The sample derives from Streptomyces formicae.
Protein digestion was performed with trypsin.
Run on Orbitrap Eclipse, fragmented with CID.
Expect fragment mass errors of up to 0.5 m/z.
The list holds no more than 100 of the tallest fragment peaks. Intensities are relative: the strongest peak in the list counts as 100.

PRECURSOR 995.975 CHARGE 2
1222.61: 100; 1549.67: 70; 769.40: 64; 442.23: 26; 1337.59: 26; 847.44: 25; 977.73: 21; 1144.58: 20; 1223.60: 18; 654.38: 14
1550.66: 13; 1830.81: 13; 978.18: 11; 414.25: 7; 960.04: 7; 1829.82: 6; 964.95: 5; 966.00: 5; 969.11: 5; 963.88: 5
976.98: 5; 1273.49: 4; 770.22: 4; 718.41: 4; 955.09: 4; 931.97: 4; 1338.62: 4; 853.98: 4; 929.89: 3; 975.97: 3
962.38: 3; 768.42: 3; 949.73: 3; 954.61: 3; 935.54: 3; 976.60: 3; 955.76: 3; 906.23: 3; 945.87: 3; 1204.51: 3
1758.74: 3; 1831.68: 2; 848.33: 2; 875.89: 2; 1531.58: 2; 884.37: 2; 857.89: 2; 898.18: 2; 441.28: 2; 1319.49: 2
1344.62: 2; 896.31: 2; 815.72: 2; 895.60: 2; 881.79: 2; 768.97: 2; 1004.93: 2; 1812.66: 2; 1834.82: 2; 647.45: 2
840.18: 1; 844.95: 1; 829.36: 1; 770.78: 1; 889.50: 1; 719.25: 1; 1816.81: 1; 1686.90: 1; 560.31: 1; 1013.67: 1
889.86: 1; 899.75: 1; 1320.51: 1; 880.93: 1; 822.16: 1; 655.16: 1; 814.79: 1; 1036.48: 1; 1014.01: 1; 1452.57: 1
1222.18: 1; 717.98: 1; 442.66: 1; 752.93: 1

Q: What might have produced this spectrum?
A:
  (+304.21)-HPDDPYDEASGTGLGR: confident

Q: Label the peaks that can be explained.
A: 560.31 = y6, 718.41 = y8, 847.44 = y9, 962.38 = y10, 1222.61 = y12, 1337.59 = y13, 1549.67 = y15, 442.23 = b1, 654.38 = b3, 769.40 = b4, 1144.58 = b7, 1273.49 = b8, 1344.62 = b9, 1816.81 = b15, 1204.51 = y12-H2O, 414.25 = a1, 719.25 = y8 isotope, 770.22 = b4 isotope, 848.33 = y9 isotope, 1223.60 = y12 isotope, 1338.62 = y13 isotope, 1550.66 = y15 isotope